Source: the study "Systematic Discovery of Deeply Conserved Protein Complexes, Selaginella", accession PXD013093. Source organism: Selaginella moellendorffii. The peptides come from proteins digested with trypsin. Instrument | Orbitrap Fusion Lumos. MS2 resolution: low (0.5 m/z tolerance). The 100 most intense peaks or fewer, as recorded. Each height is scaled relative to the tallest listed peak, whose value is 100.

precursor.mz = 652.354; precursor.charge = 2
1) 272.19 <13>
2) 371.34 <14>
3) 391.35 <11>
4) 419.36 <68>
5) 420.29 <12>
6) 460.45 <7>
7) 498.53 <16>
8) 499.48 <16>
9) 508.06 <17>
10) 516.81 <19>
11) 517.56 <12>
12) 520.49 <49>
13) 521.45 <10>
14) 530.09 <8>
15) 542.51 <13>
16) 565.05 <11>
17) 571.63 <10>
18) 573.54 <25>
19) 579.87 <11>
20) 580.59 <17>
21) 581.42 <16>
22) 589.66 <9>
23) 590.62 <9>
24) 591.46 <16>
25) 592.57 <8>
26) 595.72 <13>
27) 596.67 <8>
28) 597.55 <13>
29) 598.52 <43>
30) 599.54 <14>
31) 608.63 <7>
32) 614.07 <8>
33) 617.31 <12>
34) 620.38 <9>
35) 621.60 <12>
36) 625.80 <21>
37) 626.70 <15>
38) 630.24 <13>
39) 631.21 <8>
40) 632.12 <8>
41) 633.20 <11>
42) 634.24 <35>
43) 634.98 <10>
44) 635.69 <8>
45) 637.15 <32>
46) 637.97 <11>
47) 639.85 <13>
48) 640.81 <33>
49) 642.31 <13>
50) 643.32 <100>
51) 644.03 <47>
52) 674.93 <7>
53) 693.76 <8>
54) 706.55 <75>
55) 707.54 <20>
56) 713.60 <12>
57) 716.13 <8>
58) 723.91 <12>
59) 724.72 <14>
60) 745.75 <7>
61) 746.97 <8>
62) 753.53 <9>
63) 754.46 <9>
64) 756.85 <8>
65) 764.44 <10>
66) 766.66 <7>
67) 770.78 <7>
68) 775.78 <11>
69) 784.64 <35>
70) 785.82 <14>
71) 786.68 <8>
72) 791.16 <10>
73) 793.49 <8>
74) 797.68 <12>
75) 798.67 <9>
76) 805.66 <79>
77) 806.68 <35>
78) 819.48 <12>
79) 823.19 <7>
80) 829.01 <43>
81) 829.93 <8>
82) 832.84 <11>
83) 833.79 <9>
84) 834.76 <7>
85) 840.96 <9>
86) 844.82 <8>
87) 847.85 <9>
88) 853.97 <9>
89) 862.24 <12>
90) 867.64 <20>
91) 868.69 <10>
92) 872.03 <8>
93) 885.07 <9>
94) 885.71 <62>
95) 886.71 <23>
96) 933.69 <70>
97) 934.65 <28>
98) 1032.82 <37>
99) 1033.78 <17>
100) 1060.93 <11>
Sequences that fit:
  SAIVQVDATPFR (prob. 0.99)
Mods: none
Calculated mass: 1302.6932 Da
Intensity explained: 51%
Cleavages seen: 7 of 11
Observed mass: 1302.693 Da
Order taken from the database: S1-I3, P10-R12
Fragment annotation:
m/z 419.36: y3
m/z 520.49: y4
m/z 591.46: y5
m/z 706.55: y6
m/z 805.66: y7
m/z 933.69: y8
m/z 1032.82: y9
m/z 371.34: b4
m/z 499.48: b5
m/z 598.52: b6
m/z 713.60: b7
m/z 784.64: b8
m/z 885.71: b9
m/z 766.66: b8-H2O
m/z 867.64: b9-H2O
m/z 573.54: y5-H2O or y10^2
m/z 643.32: parent-H2O^2
m/z 420.29: y3 M+1
m/z 521.45: y4 M+1
m/z 592.57: y5 M+1
m/z 599.54: b6 M+1
m/z 707.54: y6 M+1
m/z 785.82: b8 M+1
m/z 806.68: y7 M+1
m/z 868.69: b9-H2O M+1
m/z 886.71: b9 M+1
m/z 934.65: y8 M+1
m/z 1033.78: y9 M+1